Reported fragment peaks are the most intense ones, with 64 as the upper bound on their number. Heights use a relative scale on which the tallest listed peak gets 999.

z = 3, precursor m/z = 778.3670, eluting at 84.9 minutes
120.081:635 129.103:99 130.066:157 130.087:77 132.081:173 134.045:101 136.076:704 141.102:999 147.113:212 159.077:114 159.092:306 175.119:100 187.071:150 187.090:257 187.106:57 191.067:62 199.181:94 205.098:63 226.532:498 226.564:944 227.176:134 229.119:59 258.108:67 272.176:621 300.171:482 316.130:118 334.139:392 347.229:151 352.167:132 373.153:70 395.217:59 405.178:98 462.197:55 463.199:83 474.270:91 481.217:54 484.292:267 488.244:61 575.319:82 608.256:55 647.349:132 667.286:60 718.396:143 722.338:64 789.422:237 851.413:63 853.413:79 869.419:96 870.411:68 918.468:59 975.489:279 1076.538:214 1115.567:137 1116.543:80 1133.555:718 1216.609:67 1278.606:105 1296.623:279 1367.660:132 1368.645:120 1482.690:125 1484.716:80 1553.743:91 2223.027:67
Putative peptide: LWEGFFADAYGTGEAAYHTVK (prob. 99%)
Molecular formula: C110H149N25O32
Precursor mass error: -0.4 ppm
Share of listed intensity explained: 60%
Backbone bonds with an ion: 14 of 20
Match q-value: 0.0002
From protein: Probable beta-glucosidase G (FOMPIDRAFT_281621, S8F7W2)
Order not shown by the fragments: L1-W2, E3-A7, T19-V20
Peaks accounted for: {"Imm-F": 120.08, "y1-18": 129.10, "y1-17": 130.09, "Imm-Y": 136.08, "y1": 147.11, "GT internal": 159.08, "Imm-W": 159.09, "EG internal": 187.07, "GF internal": 205.10, "ADA internal": 258.11, "a2": 272.18, "b2": 300.17, "WE internal": 316.13, "EGF internal": 334.14, "y3": 347.23, "GFF internal": 352.17, "WEG internal": 373.15, "y7^2": 395.22, "FADA internal": 405.18, "y4": 484.29, "y9^2": 488.24, "y5": 647.35, "y6": 718.40, "y7": 789.42, "b7": 851.41, "y8": 918.47, "y9": 975.49, "y10": 1076.54, "y11-17": 1116.54, "y11": 1133.56, "y12-18": 1278.61, "y12": 1296.62, "y13": 1367.66, "y14": 1482.69}

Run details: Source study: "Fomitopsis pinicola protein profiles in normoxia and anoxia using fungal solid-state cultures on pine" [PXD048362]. The sample is from Fomitopsis pinicola. The protease used was trypsin. For these measurements the instrument was Orbitrap Exploris 480.